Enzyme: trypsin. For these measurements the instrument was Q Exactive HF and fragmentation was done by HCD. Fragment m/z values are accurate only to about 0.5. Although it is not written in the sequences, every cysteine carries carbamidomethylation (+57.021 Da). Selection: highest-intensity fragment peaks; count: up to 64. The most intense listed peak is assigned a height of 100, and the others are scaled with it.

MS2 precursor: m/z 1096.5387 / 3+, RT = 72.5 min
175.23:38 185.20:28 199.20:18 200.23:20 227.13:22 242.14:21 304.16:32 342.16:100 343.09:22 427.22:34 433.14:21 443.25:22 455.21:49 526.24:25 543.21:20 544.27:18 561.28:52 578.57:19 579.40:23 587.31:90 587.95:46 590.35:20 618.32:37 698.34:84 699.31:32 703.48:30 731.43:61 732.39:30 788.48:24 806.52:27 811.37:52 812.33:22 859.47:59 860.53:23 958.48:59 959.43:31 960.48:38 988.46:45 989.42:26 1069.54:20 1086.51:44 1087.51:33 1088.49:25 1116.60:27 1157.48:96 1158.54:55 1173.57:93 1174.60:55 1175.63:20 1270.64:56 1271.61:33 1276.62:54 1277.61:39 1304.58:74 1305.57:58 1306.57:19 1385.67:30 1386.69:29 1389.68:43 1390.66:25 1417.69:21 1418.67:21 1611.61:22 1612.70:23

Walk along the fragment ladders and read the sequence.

The precursor ion at m/z 1096.5387 carries charge 3+, so its neutral mass is 3286.594 Da.

Stepping through the y ions from the C-terminus, beginning from water plus a proton (19.018):
y1 175.23: +156.21 = R
y2 304.16: +128.93 = E
y3 433.14: +128.98 = E
y4 561.28: +128.14 = K/Q
y5 698.34: +137.06 = H
y6 811.37: +113.03 = L/I
y7 958.48: +147.11 = F
y8 1086.51: +128.03 = K/Q
y9 1157.48: +70.97 = A
y10 1270.64: +113.16 = L/I
y11 1385.67: +115.03 = D
y13 1611.61: +225.94 = tentatively E + P, or L/I + L/I, order unknown
Gap between the last y ion and the whole peptide (MH+): 1675.99 = residues not identified by this step

b series, read from the N-terminus, beginning at a proton (1.007):
b 455.21: +454.20 = residues not identified by this step
b 618.32: +163.11 = Y
b 731.43: +113.11 = L/I
b 859.47: +128.04 = K/Q
b 988.46: +128.99 = E
b 1116.60: +128.14 = K/Q
b 1173.57: +56.97 = G
b 1304.58: +131.01 = M
b 1417.69: +113.11 = L/I

Between the cleavages of b 1417.69 and y 1611.61, by the precursor mass: 259.31 = tentatively C(+57.02) + V, or K/Q + M, order unknown

These singly charged ions give only part of the sequence: (454.20 Da)YL(K/Q)E(K/Q)GML(259.31 Da)(225.94 Da)DLA(K/Q)FLH(K/Q)EER. L stands for leucine or isoleucine, which have the same mass.

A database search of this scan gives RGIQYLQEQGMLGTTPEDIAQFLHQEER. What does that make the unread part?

RGIQ accounts for the 454.20 gap (calc. 454.265).
GTT accounts for the 259.31 gap (calc. 259.117).
PE accounts for the 225.94 gap (calc. 226.095).
Whole peptide: calculated 3286.604 Da, measured 3286.594.

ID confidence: confident
Peak labels:
| m/z | ion |
|---|---|
| 1157.48 | y9 |
| 1173.57 | b10 |
| 587.31 | b10++ |
| 698.34 | y5 |
| 1304.58 | b11 |
| 731.43 | b6 |
| 859.47 | b7 |
| 958.48 | y7 |
| 1305.57 | b11 isotope |
| 1270.64 | y10 |
| 1158.54 | y9 isotope |
| 1174.60 | b10 isotope |
| 811.37 | y6 |
| 561.28 | y4 |
| 455.21 | b4 |
| 988.46 | b8 |
| 1086.51 | y8 |
| 175.23 | y1 |
| 618.32 | b5 |
| 1087.51 | y8 isotope |
| 1271.61 | y10 isotope |
| 699.31 | y5 isotope |
| 304.16 | y2 |
| 959.43 | y7 isotope |
| 1385.67 | y11 |
| 732.39 | b6 isotope |
| 703.48 | a6 |
| 1386.69 | y11 isotope |
| 1116.60 | b9 |
| 806.52 | y13++ |
| 989.42 | b8 isotope |
| 788.48 | b14++ |
| 579.40 | y9++ |
| 860.53 | b7 isotope |
| 1612.70 | y13 isotope |
| 1611.61 | y13 |
| 812.33 | y6 isotope |
| 1417.69 | b12 |
| 433.14 | y3 |
| 1069.54 | y8-NH3 |
| 590.35 | a5 |
| 543.21 | y4-H2O |